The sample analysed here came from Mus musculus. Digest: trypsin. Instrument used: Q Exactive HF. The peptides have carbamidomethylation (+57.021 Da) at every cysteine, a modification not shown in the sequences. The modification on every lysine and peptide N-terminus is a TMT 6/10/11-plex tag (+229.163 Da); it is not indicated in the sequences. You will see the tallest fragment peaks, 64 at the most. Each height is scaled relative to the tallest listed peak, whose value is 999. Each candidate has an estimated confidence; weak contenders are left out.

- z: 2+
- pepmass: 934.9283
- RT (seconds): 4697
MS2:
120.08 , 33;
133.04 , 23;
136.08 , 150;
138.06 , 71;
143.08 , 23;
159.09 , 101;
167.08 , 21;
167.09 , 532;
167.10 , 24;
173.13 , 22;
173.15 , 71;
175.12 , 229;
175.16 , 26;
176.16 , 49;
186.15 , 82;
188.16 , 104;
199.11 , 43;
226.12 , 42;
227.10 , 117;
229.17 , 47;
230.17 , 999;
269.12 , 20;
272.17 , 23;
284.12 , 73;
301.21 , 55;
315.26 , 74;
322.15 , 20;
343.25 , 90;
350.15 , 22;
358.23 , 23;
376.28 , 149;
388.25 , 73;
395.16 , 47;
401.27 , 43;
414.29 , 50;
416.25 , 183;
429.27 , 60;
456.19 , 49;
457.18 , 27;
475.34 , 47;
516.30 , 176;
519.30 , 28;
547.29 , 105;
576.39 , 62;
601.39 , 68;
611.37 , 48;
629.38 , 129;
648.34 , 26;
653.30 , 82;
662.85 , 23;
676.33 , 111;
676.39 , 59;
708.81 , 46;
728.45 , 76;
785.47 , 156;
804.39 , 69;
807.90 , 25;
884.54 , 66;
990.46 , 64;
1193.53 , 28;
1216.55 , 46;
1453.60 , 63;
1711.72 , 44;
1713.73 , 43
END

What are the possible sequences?
WMEQEGPEYWER
Posterior probability: 99%

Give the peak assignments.
175.12 y1, 653.30 y4, 1193.53 y9, 1453.60 y11, 416.25 b1, 547.29 b2, 676.33 b3, 804.39 b4, 990.46 b6, 1216.55 b8, 388.25 a1, 519.30 a2, 648.34 a3, 284.12 internal EGP, 136.08 imm(Y), 159.09 imm(W), 230.17 tag ion

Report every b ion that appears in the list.
b1, b2, b3, b4, b6 and b8.

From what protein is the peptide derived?
H-2 class I histocompatibility antigen, Q10 alpha chain (H2-Q10, P01898), residues 75 to 86; it is shared, with other genes numbering 29.

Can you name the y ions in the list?
y1, y4, y9 and y11.

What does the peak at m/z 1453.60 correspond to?
m/z 1453.60 is labelled y11, which refers to the last 11 residues (MEQEGPEYWER), charge 1+.